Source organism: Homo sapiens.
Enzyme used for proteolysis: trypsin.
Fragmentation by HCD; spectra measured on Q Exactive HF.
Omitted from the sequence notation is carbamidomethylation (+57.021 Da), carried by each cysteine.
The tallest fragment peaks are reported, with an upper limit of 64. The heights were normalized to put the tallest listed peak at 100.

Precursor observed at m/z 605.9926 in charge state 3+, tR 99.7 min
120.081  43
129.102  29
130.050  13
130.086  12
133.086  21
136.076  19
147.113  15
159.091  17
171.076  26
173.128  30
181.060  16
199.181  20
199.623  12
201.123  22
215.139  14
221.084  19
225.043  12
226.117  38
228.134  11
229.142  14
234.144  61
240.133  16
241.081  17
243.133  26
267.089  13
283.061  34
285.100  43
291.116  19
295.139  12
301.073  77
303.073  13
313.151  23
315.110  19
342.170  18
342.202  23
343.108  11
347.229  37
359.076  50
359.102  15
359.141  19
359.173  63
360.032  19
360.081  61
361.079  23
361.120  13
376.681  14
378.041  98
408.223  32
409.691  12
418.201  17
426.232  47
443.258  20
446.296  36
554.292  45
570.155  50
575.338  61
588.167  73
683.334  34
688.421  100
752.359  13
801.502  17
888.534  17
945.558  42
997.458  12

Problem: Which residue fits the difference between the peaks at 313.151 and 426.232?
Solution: A gap of 113.081 fits leucine or isoleucine (L/I), residue mass 113.084.

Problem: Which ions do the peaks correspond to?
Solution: [(147.11, "y1+"), (234.14, "y2+"), (347.23, "y3+"), (446.30, "y4+"), (575.34, "y5+"), (688.42, "y6+"), (801.50, "y7+"), (888.53, "y8+"), (945.56, "y9+"), (226.12, "b2+"), (313.15, "b3+"), (426.23, "b4+"), (554.29, "b5+"), (683.33, "b6+"), (129.10, "y1-H2O+"), (130.09, "y1-NH3+"), (215.14, "y4-NH3++"), (295.14, "b3-H2O+"), (408.22, "b4-H2O+"), (752.36, "b7-H2O+"), (997.46, "b10-H2O+"), (342.20, "internal IEV")]

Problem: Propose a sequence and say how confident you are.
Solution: PQSIQESTGSIIEVLSK (almost certain)

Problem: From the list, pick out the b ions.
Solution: b2, b3, b4, b5 and b6.

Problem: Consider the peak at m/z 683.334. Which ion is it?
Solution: m/z 683.334, ion b6+, the first 6 residues (PQSIQE), charge 1+.